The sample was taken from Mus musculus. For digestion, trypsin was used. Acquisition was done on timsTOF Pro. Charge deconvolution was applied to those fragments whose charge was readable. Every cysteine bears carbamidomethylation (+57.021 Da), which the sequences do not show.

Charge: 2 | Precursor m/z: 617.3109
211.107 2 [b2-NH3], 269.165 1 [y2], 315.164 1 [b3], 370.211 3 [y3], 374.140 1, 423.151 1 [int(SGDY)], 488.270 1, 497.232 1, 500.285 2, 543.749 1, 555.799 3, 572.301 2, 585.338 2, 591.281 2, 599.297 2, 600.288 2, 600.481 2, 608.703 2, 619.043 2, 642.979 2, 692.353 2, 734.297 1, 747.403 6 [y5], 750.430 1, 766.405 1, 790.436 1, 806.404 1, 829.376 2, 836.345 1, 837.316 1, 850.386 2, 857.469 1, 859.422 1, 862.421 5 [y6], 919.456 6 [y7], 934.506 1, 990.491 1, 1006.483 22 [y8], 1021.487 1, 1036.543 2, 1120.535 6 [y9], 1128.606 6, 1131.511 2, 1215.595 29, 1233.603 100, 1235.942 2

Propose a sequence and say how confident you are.
1. LNSGDYK[hydroxyisobutyryl]TIH (prob. 0.90)

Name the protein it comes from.
Staphylococcal nuclease domain-containing protein 1 (Snd1, Q78PY7), residues 360 to 369.